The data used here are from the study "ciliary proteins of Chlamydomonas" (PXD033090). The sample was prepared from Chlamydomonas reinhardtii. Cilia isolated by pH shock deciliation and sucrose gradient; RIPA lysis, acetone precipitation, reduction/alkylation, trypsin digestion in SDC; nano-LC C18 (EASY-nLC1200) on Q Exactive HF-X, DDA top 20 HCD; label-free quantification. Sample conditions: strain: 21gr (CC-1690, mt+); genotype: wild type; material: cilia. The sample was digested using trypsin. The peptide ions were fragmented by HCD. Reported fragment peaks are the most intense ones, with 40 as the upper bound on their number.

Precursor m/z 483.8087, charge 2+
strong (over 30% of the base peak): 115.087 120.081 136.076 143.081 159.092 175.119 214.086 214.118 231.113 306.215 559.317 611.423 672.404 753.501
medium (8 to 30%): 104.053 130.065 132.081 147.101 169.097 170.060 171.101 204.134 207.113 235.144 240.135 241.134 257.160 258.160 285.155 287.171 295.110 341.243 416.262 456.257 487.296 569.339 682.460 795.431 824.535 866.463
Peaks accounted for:
mz,ion
175.119,y1 +R
611.423,y5
306.215,y5^2
682.460,y6 +A
753.501,y7 +A
824.535,y8 +A
143.081,b2 +AA
214.118,b3 +A
285.155,b4 +A
115.087,a2
257.160,a4
240.135,int. AAP
Possible peptides:
  AAAAAPLLLR - 99%
Formula: C44H79N13O11; Theoretical neutral mass: 965.6022 Da; Intensity explained: 43%; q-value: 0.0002; Protein: Uncharacterized protein (CHLRE_03g202001v5, A0A2K3DZM3); Protein positions: 1877-1886; Order taken from the database: P6-L9